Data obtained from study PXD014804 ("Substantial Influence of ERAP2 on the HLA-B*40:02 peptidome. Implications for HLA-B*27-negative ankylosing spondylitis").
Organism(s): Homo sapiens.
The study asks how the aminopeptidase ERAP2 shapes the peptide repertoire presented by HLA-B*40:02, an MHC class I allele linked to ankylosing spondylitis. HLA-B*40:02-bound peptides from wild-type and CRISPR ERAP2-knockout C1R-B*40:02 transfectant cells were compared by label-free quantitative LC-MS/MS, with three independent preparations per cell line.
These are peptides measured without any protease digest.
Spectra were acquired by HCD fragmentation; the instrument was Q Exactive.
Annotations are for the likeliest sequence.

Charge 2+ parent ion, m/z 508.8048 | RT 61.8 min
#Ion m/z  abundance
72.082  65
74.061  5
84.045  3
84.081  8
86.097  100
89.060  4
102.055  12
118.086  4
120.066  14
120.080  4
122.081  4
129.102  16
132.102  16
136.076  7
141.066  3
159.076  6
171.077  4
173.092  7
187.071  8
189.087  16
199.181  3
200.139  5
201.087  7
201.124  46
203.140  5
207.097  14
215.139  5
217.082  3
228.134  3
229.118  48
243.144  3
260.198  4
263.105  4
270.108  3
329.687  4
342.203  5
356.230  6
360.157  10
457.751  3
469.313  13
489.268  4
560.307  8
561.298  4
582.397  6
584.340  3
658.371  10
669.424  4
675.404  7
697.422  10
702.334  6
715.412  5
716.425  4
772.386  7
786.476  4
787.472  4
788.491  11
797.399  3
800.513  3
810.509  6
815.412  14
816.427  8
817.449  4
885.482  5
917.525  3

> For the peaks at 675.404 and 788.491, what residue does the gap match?
Peak-to-peak difference 113.087; matches leucine or isoleucine (L/I), residue mass 113.084.

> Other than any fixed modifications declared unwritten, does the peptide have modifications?
Modifications to report: none.

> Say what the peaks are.
V immonium = 72.082, T immonium = 74.061, E-H2O immonium = 84.045, K-NH3 immonium = 84.081, L/I immonium = 86.097, y1-H2O = 102.055, y1 = 120.066, y2-H2O = 189.087, int IN-CO = 200.139, a2 = 201.124, y2 = 207.097, int IN = 228.134, b2 = 229.118, int NK = 243.144, b3 = 342.203, int INK = 356.230, int INKI = 469.313, b5 = 584.340, y6 = 675.404, b6 = 697.422, y7 = 788.491, b7 = 810.509, y8 = 917.525

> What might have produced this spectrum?
* VEINKIIST [95%]

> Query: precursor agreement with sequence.
Taking 508.8030 as the calculated m/z, the error equals +3.6 ppm.

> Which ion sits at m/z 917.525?
That's y8 at m/z 917.525, in other words the last 8 residues (EINKIIST), charge 1+.